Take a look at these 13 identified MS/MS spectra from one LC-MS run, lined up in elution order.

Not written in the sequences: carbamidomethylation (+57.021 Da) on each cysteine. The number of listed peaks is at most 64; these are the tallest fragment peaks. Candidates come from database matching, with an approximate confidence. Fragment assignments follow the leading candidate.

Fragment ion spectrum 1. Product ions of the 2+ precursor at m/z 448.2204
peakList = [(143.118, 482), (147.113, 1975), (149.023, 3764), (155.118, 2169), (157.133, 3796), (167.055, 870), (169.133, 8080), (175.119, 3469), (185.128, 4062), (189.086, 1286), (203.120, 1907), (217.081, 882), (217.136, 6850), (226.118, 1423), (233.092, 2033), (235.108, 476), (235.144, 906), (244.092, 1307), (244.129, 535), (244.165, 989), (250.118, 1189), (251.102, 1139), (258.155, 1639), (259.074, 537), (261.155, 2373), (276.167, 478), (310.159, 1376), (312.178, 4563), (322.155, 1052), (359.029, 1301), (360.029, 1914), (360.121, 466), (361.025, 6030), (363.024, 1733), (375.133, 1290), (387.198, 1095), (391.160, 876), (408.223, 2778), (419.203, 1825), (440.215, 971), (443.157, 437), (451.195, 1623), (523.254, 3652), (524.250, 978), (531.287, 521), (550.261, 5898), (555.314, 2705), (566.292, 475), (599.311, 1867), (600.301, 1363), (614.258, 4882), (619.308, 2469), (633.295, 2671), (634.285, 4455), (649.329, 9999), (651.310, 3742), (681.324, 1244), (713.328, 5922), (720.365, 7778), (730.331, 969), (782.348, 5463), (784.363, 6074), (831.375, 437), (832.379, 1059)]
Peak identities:
- 147.11: y1 +K
- 261.16: y2 +N
- 408.22: y3 +F
- 523.25: y4 +D
- 651.31: y5 +Q
- 782.35: y6 +M
- 244.13: y2-NH3
- 633.30: y5-H2O
- 634.29: y5-NH3
- 217.14: a2
- 375.13: MQD internal
- 391.16: QDF internal
Top candidate: IMQDFNK, almost certain, 99%

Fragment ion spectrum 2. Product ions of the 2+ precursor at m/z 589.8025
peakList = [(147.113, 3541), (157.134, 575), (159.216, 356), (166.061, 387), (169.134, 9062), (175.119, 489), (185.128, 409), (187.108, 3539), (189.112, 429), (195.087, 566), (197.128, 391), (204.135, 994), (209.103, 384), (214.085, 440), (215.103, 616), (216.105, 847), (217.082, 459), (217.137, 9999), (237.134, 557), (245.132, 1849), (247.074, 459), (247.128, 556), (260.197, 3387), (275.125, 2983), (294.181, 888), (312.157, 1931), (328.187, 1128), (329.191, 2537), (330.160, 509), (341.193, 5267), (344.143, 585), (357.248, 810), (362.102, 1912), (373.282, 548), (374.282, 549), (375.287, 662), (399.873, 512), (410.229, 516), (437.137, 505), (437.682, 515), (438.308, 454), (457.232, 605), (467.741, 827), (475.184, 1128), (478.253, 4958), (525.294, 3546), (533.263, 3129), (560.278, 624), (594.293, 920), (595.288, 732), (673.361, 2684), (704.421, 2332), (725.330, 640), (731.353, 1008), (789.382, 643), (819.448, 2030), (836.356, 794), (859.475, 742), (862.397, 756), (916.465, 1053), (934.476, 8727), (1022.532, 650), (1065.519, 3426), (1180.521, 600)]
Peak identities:
- 147.11: y1 +K
- 204.14: y2 +G
- 341.19: y3 +H
- 478.25: y4 +H
- 704.42: y6 +LI
- 819.45: y7 +D
- 410.23: y7(2+)
- 934.48: y8 +D
- 467.74: y8(2+)
- 1065.52: y9 +M
- 533.26: y9(2+)
- 245.13: b2 +IM
- 475.18: b4 +DD
- 187.11: y2-NH3
- 916.47: y8-H2O
- 217.14: a2
- 195.09: HG internal
- 247.07: MD internal
- 247.13: HH-CO internal
- 275.13: HH internal
- 344.14: DDL internal
- 362.10: MDD internal
- 457.23: DDLI internal
Top candidate: IMDDLIHHGK, almost certain, 99%

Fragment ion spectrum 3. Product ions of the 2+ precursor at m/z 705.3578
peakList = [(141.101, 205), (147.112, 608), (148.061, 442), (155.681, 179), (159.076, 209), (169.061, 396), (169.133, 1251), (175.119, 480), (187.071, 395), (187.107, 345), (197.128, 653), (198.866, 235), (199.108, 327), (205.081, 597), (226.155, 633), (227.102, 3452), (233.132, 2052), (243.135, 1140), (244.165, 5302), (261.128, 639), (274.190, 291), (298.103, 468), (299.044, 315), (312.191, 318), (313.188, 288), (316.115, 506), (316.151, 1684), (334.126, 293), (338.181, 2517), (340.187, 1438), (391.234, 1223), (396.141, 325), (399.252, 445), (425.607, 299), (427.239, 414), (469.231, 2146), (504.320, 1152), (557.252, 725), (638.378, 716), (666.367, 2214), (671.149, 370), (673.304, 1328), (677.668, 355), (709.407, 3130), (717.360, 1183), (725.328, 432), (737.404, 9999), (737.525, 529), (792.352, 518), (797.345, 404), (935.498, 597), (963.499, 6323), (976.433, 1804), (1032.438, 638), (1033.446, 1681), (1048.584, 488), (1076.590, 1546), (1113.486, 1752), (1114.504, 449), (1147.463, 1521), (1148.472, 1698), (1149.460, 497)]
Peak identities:
- 148.06: y1 +E
- 205.08: y2 +G
- 334.13: y3 +E
- 673.30: y6 +PEI
- 427.24: b4
- 666.37: b7 +PAA
- 737.40: b8 +A
- 963.50: b10 +PE
- 1076.59: b11 +I
- 187.07: y2-H2O
- 316.12: y3-H2O
- 709.41: a8
- 935.50: a10
- 1048.58: a11
- 340.19: PEI internal
- 469.23: PEIE internal
Top candidate: RAQAPAAAPEIEGE, almost certain, 99%

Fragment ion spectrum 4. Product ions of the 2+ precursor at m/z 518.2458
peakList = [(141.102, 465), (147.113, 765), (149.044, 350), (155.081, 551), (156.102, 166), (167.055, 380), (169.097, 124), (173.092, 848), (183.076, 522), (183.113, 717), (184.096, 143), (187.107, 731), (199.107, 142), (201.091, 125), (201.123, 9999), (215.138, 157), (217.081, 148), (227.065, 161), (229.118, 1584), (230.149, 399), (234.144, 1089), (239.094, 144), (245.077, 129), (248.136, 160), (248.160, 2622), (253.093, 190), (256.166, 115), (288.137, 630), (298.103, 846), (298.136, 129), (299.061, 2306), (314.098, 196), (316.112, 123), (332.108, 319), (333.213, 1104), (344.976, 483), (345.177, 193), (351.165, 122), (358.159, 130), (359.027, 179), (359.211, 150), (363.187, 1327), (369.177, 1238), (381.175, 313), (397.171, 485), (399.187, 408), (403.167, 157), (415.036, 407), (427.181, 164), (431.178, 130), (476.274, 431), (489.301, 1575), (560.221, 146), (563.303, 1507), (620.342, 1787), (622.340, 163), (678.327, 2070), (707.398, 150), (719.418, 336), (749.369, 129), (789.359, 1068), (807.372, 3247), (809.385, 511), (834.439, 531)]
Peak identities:
- 147.11: y1 +K
- 248.16: y2 +T
- 363.19: y3 +D
- 476.27: y4 +I
- 563.30: y5 +S
- 678.33: y6 +D
- 807.37: y7 +E
- 229.12: b2 +DL
- 358.16: b3 +E
- 560.22: b5 +DS
- 230.15: y2-H2O
- 345.18: y3-H2O
- 789.36: y7-H2O
- 201.12: a2
- 217.08: DT internal
- 227.07: ED-H2O internal
- 245.08: ED internal
- 314.10: EDS-H2O internal
- 332.11: EDS internal
- 431.18: DSID internal
Top candidate: DLEDSIDTK, almost certain, 99%

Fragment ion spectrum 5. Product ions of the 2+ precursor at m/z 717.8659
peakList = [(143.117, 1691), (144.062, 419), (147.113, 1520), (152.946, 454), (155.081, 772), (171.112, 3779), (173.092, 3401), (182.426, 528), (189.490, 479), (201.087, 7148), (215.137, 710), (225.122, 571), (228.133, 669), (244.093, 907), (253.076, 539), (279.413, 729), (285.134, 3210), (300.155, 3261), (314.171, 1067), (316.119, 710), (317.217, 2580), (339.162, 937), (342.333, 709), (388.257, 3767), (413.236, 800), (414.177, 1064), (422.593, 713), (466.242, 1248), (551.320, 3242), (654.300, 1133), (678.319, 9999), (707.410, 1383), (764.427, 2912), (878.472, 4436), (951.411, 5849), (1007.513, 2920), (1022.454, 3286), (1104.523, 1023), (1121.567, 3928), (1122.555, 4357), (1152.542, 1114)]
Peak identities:
- 147.11: y1 +K
- 317.22: y3 +GL
- 388.26: y4 +A
- 551.32: y5 +Y
- 707.41: y7 +GV
- 764.43: y8 +G
- 878.47: y9 +N
- 1007.51: y10 +E
- 1121.57: y11 +N
- 201.09: b2 +AE
- 314.17: b3 +I
- 1104.52: y11-NH3
- 173.09: a2
- 228.13: IN internal
- 244.09: NE internal
Top candidate: AEINENGGVYAGLK, almost certain, 99%
Further peaks fit a co-eluting peptide: AVELAGTDPDYAGR (2+), giving b2 171.11, b3 300.16, b4 413.24, y4 466.24, y6 678.32, y9 951.41, y10 1022.45

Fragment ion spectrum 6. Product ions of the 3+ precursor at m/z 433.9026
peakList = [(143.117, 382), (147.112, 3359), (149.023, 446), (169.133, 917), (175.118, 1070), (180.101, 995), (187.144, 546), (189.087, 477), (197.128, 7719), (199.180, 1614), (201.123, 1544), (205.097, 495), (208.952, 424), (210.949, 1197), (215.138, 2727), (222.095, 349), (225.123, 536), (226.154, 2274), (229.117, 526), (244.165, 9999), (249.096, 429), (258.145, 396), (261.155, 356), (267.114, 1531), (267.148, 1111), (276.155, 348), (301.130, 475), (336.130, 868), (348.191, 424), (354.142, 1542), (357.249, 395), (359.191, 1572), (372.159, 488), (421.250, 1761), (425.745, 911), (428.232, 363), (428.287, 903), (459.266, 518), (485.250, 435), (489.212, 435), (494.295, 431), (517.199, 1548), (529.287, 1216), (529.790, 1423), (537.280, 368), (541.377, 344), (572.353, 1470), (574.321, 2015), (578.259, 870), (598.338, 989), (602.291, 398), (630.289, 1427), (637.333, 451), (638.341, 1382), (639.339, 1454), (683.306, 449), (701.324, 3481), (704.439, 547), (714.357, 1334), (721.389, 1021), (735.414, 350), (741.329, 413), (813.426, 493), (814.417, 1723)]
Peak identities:
- 147.11: y1 +K
- 244.17: y2 +P
- 357.25: y3 +I
- 428.29: y4 +A
- 704.44: y6 +YL
- 421.25: y7(2+) +H
- 529.29: y9(2+) +SE
- 226.15: y2-H2O
- 225.12: b2-H2O
- 578.26: b5-H2O
- 215.14: a2
- 336.13: SEH-H2O internal
- 348.19: YLA internal
- 354.14: SEH internal
- 485.25: HYLA internal
- 517.20: SEHY internal
- 529.79: y9(2+) isotope
Top candidate: EISEHYLAIPK, almost certain, 99%

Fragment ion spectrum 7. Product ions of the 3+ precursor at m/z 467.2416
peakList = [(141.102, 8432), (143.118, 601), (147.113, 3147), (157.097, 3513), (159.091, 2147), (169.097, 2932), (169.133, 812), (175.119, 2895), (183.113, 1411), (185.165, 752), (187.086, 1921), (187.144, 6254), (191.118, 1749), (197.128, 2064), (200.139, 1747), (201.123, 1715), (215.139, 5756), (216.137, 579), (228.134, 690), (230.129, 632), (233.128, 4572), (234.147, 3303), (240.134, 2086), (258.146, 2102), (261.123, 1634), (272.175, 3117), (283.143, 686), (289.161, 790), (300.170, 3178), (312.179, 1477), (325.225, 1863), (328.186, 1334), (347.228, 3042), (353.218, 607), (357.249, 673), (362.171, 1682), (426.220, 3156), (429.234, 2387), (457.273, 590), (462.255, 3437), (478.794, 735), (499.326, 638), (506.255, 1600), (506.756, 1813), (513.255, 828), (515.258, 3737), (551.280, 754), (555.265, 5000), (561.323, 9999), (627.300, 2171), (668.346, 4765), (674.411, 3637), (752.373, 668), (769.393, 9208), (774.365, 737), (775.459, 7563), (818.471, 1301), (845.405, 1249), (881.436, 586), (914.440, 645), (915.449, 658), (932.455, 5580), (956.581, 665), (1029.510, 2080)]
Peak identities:
- 175.12: y1 +R
- 312.18: y2 +H
- 426.22: y3 +N
- 555.27: y4 +E
- 668.35: y5 +I
- 769.39: y6 +T
- 932.46: y7 +Y
- 1029.51: y8 +P
- 515.26: y8(2+)
- 300.17: b2 +LW
- 752.37: y6-NH3
- 914.44: y7-H2O
- 506.26: y8-H2O(2+)
- 272.18: a2
- 362.17: PYT internal
- 159.09: imm(W)
- 506.76: y8-H2O(2+) isotope
- 915.45: y7-H2O isotope
Top candidate: LWAPYTIENHR, almost certain, 99%
Further peaks fit a co-eluting peptide: GVTLVDISK (2+), giving y1 147.11, b2 157.10, y2 234.15, b3 258.15, y3 347.23, y4 462.26, y5 561.32, y6 674.41, y7 775.46

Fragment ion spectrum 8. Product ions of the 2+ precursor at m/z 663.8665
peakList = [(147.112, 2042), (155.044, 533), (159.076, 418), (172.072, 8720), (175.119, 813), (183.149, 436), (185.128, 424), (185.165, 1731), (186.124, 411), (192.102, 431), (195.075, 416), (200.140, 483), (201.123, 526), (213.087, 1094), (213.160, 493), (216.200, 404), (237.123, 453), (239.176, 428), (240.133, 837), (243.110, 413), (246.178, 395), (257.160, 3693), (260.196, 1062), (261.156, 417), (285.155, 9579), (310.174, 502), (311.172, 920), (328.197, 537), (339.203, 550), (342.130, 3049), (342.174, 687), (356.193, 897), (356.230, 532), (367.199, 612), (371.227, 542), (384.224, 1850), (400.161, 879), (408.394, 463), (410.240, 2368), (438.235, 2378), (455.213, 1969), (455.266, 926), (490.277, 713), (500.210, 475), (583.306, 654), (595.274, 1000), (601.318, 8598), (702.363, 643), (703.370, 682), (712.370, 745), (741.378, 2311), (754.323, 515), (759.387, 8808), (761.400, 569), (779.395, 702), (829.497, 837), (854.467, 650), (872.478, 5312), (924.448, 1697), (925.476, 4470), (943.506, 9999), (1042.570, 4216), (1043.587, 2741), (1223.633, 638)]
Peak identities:
- 147.11: y1 +K
- 260.20: y2 +L
- 601.32: y5 +PDE
- 702.36: y6 +T
- 759.39: y7 +G
- 872.48: y8 +L
- 943.51: y9 +A
- 1042.57: y10 +V
- 172.07: b2 +GN
- 285.16: b3 +I
- 384.22: b4 +V
- 455.27: b5 +A
- 371.23: y3-H2O
- 583.31: y5-H2O
- 741.38: y7-H2O
- 854.47: y8-H2O
- 155.04: b2-NH3
- 367.20: b4-NH3
- 438.24: b5-NH3
- 257.16: a3
- 356.23: a4
- 159.08: GT internal
- 185.13: AL internal
- 185.17: IV-CO internal
- 213.09: PD internal
- 213.16: IV internal
- 342.13: PDE internal
- 455.21: PDEL internal
Top candidate: GNIVALGTPDELK, almost certain, 99%

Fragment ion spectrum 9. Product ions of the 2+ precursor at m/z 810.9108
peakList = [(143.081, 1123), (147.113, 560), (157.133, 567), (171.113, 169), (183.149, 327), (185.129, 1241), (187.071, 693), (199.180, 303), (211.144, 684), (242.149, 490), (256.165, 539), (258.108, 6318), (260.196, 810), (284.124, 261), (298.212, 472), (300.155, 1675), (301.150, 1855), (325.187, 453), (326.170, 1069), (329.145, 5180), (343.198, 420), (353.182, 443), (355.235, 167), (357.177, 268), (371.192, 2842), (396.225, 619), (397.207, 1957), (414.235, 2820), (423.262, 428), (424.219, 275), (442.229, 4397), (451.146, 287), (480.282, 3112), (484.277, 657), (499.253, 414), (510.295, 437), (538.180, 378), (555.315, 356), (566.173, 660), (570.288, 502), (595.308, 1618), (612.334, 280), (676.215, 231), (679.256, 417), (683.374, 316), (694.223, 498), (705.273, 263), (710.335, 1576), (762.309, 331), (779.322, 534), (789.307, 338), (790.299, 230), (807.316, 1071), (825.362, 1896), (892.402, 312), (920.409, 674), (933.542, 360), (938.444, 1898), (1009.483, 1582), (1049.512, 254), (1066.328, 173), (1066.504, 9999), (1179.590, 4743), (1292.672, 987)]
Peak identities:
- 147.11: y1 +K
- 260.20: y2 +I
- 423.26: y3 +Y
- 480.28: y4 +G
- 595.31: y5 +D
- 710.34: y6 +D
- 825.36: y7 +D
- 938.44: y8 +I
- 1009.48: y9 +A
- 1066.50: y10 +G
- 1179.59: y11 +I
- 1292.67: y12 +L
- 143.08: b2 +AA
- 258.11: b3 +D
- 329.15: b4 +A
- 442.23: b5 +L
- 555.32: b6 +I
- 612.33: b7 +G
- 683.37: b8 +A
- 424.22: b5-H2O
- 301.15: a4
- 414.24: a5
- 157.13: AL-CO internal
- 171.11: IG internal
- 185.13: AL internal
- 187.07: AD internal
- 242.15: IGA internal
- 298.21: ALI internal
- 300.16: DAL internal
- 355.24: ALIG internal
- 357.18: GAID internal
- 371.19: ADAL internal
- 451.15: DDGY internal
Top candidate: AADALIGAIDDDGYIK, almost certain, 99%

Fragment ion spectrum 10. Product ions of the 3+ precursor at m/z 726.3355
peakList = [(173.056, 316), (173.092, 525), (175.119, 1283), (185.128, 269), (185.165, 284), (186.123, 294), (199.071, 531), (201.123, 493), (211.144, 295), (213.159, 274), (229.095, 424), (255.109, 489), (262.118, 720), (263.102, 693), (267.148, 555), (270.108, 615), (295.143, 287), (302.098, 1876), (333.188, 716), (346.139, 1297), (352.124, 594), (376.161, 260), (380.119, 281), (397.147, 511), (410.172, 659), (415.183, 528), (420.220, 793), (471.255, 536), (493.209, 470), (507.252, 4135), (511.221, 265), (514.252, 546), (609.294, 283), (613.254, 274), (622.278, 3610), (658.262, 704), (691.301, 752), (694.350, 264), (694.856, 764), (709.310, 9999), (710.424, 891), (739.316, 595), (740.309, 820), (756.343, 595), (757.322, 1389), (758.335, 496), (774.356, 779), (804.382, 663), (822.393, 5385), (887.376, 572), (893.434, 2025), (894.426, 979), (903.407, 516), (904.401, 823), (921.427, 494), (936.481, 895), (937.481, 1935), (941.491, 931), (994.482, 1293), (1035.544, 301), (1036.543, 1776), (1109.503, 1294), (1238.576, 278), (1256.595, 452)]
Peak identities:
- 175.12: y1 +R
- 333.19: y3 +SA
- 420.22: y4 +S
- 507.25: y5 +S
- 622.28: y6 +D
- 709.31: y7 +S
- 822.39: y8 +L
- 893.43: y9 +A
- 994.48: y10 +T
- 1109.50: y11 +D
- 1256.60: y12 +F
- 229.10: b3 +GNG
- 774.36: b8
- 921.43: b9 +F
- 691.30: y7-H2O
- 804.38: y8-H2O
- 1238.58: y12-H2O
- 397.15: b5-NH3
- 658.26: b7-NH3
- 756.34: b8-H2O
- 757.32: b8-NH3
- 903.41: b9-H2O
- 904.40: b9-NH3
- 173.09: TA internal
- 185.13: AL internal
- 201.12: LS internal
- 262.12: NF internal
- 263.10: FD internal
- 267.15: FF-CO internal
- 295.14: FF internal
- 376.16: NFN internal
- 410.17: FFD internal
- 511.22: FFDT internal
Top candidate: GNGANFNVFFDTALSDSSSAR, almost certain, 99%
Further peaks fit a co-eluting peptide: DGEIVIVDEFTGR (2+), giving b2 173.06, b3 302.10, b4 415.18, b5 514.25, y8 936.48, y9 1035.54

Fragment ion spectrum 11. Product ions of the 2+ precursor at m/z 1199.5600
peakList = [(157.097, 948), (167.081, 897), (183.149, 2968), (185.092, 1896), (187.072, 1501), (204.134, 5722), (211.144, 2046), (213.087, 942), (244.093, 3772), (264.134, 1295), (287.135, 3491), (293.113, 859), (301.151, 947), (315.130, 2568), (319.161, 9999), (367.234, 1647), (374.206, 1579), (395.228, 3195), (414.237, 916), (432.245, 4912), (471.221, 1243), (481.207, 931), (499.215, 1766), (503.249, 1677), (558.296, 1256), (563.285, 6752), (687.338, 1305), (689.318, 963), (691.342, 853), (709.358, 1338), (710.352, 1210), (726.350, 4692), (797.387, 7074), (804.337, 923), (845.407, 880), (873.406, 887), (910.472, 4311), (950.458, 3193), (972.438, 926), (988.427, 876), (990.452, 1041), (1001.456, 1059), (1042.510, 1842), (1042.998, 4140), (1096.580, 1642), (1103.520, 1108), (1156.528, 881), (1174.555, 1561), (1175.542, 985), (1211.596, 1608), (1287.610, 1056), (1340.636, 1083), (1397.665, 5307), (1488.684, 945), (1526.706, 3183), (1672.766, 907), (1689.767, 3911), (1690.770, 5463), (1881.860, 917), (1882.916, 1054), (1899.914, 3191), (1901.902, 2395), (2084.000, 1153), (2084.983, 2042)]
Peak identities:
- 204.13: y2 +GK
- 319.16: y3 +D
- 432.25: y4 +L
- 563.29: y5 +M
- 726.35: y6 +Y
- 797.39: y7 +A
- 910.47: y8 +I
- 1096.58: y10 +SV
- 1211.60: y11 +D
- 1340.64: y12 +E
- 1397.67: y13 +G
- 1526.71: y14 +E
- 1689.77: y15 +Y
- 1899.91: y17 +PI
- 950.46: y17(2+)
- 2084.00: y19 +PS
- 1042.51: y19(2+)
- 187.07: b2 +GE
- 244.09: b3 +G
- 315.13: b4 +A
- 499.22: b6 +PS
- 709.36: b8 +PI
- 1001.46: b10 +YE
- 1672.77: b17
- 301.15: y3-H2O
- 414.24: y4-H2O
- 481.21: b6-H2O
- 691.34: b8-H2O
- 287.14: a4
- 471.22: a6
- 157.10: PS-CO internal
- 167.08: PS-H2O internal
- 183.15: PI-CO internal
- 185.09: PS internal
- 211.14: PI internal
- 293.11: YE internal
- 374.21: PIY internal
- 395.23: PSPI internal
- 503.25: PIYE internal
- 558.30: PSPIY internal
- 687.34: PSPIYE internal
- 689.32: PIYEGE internal
- 1690.77: y15 isotope
Top candidate: GEGAPSPIYEGEDSVIAYMLDGK, almost certain, 99%

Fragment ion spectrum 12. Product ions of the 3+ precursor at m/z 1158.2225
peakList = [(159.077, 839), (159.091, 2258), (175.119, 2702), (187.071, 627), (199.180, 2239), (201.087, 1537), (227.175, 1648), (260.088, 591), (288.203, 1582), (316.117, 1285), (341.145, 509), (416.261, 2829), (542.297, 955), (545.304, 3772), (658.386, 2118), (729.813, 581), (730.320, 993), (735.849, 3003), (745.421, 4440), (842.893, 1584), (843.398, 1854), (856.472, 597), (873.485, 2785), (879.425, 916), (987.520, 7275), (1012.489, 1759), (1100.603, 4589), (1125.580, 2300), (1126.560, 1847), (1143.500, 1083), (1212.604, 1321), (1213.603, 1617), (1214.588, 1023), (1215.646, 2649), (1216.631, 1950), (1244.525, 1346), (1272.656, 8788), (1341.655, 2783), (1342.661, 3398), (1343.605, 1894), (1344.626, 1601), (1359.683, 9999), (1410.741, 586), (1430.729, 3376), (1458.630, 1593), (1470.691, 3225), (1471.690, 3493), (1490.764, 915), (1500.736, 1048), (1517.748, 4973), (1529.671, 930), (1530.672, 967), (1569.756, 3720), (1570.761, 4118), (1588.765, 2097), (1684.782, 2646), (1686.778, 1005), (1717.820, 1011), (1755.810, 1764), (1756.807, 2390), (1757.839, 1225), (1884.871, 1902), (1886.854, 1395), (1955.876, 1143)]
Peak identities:
- 175.12: y1 +R
- 288.20: y2 +L
- 416.26: y3 +Q
- 545.30: y4 +E
- 658.39: y5 +L
- 745.42: y6 +S
- 873.49: y7 +Q
- 987.52: y8 +N
- 1100.60: y9 +I
- 1215.65: y10 +D
- 1272.66: y11 +G
- 1359.68: y12 +S
- 1430.73: y13 +A
- 1517.75: y14 +S
- 1717.82: y16 +EA
- 227.18: b2 +II
- 542.30: b4 +WE
- 1012.49: b8
- 1125.58: b9 +L
- 1212.60: b10 +S
- 1341.66: b11 +E
- 1470.69: b12 +E
- 735.85: b12(2+)
- 1569.76: b13 +V
- 1684.78: b14 +D
- 842.89: b14(2+)
- 1755.81: b15 +A
- 1884.87: b16 +E
- 1955.88: b17 +A
- 1342.66: y12-NH3
- 1500.74: y14-NH3
- 1570.76: y15-H2O
- 1886.85: y18-NH3
- 199.18: a2
- 159.08: AS internal
- 187.07: AD internal
- 201.09: AE internal
- 260.09: SGD internal
- 159.09: imm(W)
- 843.40: b14(2+) isotope
- 1213.60: b10 isotope
- 1471.69: b12 isotope
- 1756.81: b15 isotope
Top candidate: IIWEFADHLSEEVDAEASASGDINQSLEQLR, almost certain, 99%

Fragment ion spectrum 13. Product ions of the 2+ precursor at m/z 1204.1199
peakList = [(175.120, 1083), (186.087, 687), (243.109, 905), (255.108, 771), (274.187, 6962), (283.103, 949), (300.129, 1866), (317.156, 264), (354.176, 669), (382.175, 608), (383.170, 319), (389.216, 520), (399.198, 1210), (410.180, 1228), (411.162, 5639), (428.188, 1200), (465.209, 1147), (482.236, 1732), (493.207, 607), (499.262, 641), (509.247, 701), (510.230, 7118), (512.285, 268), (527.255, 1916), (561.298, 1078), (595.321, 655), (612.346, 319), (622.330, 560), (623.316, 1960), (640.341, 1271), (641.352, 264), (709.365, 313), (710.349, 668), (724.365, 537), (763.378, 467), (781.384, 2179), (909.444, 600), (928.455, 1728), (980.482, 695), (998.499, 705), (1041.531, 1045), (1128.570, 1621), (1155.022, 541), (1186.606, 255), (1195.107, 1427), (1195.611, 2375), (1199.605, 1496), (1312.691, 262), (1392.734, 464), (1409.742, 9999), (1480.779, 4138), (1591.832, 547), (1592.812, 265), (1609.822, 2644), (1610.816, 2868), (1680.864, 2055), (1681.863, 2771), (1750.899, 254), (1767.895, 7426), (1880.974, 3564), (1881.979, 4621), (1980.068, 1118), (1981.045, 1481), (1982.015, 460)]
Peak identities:
- 175.12: y1 +R
- 274.19: y2 +V
- 389.22: y3 +D
- 561.30: y5 +AT
- 724.37: y6 +Y
- 781.38: y7 +G
- 928.46: y8 +F
- 1041.53: y9 +L
- 1128.57: y10 +S
- 1199.61: y11 +A
- 1312.69: y12 +L
- 1409.74: y13 +P
- 1480.78: y14 +A
- 1609.82: y15 +E
- 1680.86: y16 +A
- 1767.90: y17 +S
- 1880.97: y18 +I
- 1980.07: y19 +V
- 186.09: b2 +QG
- 243.11: b3 +G
- 300.13: b4 +G
- 428.19: b5 +Q
- 527.26: b6 +V
- 640.34: b7 +I
- 998.50: b11
- 763.38: y7-H2O
- 1392.73: y13-NH3
- 1592.81: y15-NH3
- 283.10: b4-NH3
- 410.18: b5-H2O
- 411.16: b5-NH3
- 509.25: b6-H2O
- 510.23: b6-NH3
- 622.33: b7-H2O
- 623.32: b7-NH3
- 709.37: b8-H2O
- 710.35: b8-NH3
- 909.44: b10-H2O
- 980.48: b11-H2O
- 499.26: a6
- 612.35: a7
- 1195.11: parent-H2O(2+)
- 1195.61: parent-NH3(2+)
- 1610.82: y15 isotope
- 1681.86: y16 isotope
- 1881.98: y18 isotope
Top candidate: QGGGQVISAEAPLASLFGYATDVR, almost certain, 99%

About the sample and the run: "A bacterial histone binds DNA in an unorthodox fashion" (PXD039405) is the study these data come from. The sample: organism: Bdellovibrio bacteriovorus; material: cells; extract: whole cell extract; method: Q Exactive, HCD, 120 min gradient. Digestion of the proteins employed trypsin. Tandem mass spectra were obtained by HCD.